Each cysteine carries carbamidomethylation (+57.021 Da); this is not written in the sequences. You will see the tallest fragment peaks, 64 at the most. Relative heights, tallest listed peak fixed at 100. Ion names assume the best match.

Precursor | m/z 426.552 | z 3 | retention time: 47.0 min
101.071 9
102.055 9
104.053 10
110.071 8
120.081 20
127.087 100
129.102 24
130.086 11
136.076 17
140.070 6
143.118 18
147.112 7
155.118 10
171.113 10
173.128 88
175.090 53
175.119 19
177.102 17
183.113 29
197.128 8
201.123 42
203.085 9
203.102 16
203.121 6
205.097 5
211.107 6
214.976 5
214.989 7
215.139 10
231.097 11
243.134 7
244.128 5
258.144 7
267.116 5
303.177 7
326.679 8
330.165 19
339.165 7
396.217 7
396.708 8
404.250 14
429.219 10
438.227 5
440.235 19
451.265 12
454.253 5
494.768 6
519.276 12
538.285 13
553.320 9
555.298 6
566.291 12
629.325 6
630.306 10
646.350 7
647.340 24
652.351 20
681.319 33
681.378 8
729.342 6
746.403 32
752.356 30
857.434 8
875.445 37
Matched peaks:
147.112  y1 +K
404.250  y3 +KE
519.276  y4 +D
647.340  y5 +Q
746.403  y6 +V
875.445  y7 +E
438.227  y7^2+
494.768  y8^2+ +L
538.285  y9^2+ +S
203.085  b2 +AM
129.102  y1-H2O
130.086  y1-NH3
258.144  y2-H2O
629.325  y5-H2O
630.306  y5-NH3
857.434  y7-H2O
429.219  y7-H2O^2+
175.090  a2
330.165  int SLE
101.071  immonium Q
102.055  immonium E
104.053  immonium M
Likeliest peptide: AMSLEVQDKEK (0.99)
Modified residues: none; Explained intensity: 33%; Backbone bonds with an ion: 8 of 10; Precursor neutral mass: 1276.634 Da; Order taken from the database: A1-M2, K9-E10

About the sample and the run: Experimental condition: organism: microbial mat metagenome (Epsilon- and Gammaproteobacteria); material: filamentous microbial biofilm; setting: shallow-water marine gas vent, about 3 m depth; extract: total protein, Laemmli buffer and urea, in-gel trypsin digest; method: label-free nanoLC-MS/MS, C18, Q Exactive HF, data-dependent acquisition. The sample was digested using trypsin.